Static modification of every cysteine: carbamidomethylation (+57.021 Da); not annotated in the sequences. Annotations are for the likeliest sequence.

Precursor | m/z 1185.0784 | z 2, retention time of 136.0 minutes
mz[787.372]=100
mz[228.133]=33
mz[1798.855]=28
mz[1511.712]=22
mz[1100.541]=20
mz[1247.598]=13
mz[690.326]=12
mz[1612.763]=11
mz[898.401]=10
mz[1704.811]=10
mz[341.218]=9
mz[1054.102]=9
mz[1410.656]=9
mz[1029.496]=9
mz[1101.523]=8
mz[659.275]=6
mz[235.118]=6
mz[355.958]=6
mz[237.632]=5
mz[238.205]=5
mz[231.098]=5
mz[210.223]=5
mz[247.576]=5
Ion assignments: 787.372 y6, 228.133 b2, 1798.855 y14, 1511.712 y12, 1100.541 y9, 1247.598 y10, 690.326 y5, 1612.763 y13, 898.401 y7-H2O, 341.218 b3, 1410.656 y11, 1029.496 y8, 235.118 internal PH, 231.098 internal TE
Candidate: INLTEWTTYFALEPHQYDK
Certainty: 0.99
Modifications: none | Mass error: +2.0 ppm | Protein match: HLCS (MEDL_61781, A0A8S3V5V8) | Protein positions: 82-100

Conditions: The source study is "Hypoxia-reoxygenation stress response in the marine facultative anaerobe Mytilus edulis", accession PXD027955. The sample is from Mytilus edulis. The study tests how isolated mitochondria of the blue mussel respond to acute hypoxia-reoxygenation stress (10 min anoxia then 15 min reoxygenation) compared with normoxic controls. Enriched mitochondrial phosphoproteins were analysed by label-free LC-MS/MS in five biological replicates per condition. Proteolytic enzyme: trypsin. Data were collected on Q Exactive.